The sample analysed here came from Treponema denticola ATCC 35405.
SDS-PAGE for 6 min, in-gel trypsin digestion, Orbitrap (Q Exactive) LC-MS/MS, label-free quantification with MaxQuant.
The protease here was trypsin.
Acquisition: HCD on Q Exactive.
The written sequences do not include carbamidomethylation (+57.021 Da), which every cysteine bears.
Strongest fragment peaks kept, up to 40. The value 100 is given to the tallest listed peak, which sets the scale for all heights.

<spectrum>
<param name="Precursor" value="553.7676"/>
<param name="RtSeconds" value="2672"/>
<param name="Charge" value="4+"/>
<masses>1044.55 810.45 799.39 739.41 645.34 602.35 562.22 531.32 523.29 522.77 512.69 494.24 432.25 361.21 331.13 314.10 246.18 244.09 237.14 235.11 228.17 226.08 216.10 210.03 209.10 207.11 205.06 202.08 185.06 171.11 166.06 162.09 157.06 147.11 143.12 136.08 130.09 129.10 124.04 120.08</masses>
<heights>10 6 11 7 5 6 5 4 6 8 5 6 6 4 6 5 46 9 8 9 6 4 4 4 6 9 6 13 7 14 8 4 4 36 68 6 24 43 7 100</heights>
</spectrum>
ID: GLFSNEAGM[Oxidation]GSTPHAHAVADVK (near certain)
Monoisotopic mass: 2211.0379 Da
Cleavages seen: 10 of 21
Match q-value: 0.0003
From protein: Amino acid carrier family protein (TDE_1259, Q73N96)
Observed mass: 2211.041 Da
Residues the ladder does not order: G1-L2, F3-M9, G10-H14
Labelled peaks: 120.08 imm. F, 129.10 y_1-H2O, 130.09 y_1-NH3, 143.12 a_2, 147.11 y_1, 171.11 b_2, 202.08 internal SN, 205.06 internal GM[Oxidation], 207.11 internal FS-CO, 209.10 internal HA, 216.10 internal NE-CO, 226.08 internal NE-H2O, 228.17 y_2-H2O, 235.11 internal FS, 244.09 internal NE, 246.18 y_2, 331.13 internal SNE, 361.21 y_3, 432.25 y_4, 531.32 y_5, 602.35 y_6, 645.34 y_13++, 739.41 y_7, 810.45 y_8